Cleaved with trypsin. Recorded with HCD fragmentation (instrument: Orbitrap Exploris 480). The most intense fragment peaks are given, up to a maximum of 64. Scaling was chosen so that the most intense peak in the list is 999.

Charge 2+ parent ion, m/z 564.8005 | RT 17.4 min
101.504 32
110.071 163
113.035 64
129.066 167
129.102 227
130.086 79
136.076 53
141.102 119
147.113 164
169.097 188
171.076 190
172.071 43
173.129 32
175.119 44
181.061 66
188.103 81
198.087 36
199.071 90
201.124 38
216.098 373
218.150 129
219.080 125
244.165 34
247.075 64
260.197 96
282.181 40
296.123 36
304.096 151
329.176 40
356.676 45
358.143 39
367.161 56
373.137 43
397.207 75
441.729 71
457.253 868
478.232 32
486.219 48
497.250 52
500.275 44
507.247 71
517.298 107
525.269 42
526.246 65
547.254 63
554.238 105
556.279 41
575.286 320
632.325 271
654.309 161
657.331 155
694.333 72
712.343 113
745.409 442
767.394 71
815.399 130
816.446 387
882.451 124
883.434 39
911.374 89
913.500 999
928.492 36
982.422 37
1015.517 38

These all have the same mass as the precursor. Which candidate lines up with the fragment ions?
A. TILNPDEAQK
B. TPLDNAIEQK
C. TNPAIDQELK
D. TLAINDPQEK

Option C. Ion types: b and y; matched: 1 for A, 2 for B, 9 for C and 1 for D.

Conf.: 99%
Identified fragments: y8 (913.500), y8 2+ (457.253), y6 (745.409), y7 (816.446), b2 (216.098), y5 (632.325), y1-H2O (129.102), int. PA (169.097), y1 (147.113), int. PAIDQE (654.309), int. PA-CO (141.102), y4 (517.298), y2 (260.197), b2-NH3 (199.071), a2 (188.103), y1-NH3 (130.086), int. PAID (397.207), b4-NH3 (367.161), int. IDQE (486.219), y4-NH3 (500.275), int. DQE (373.137), int. PAIDQ (525.269), int. PAI (282.181), b3-NH3 (296.123), b2-H2O (198.087)
Further peaks fit a co-eluting peptide: DMGLHPMEAK [z=2] - y2 (218.150), b2 (247.075), b3 (304.096), y4 (478.232), b5 (554.238), y5 (575.286), y6 (712.343), y8 (882.451), b8 (911.374)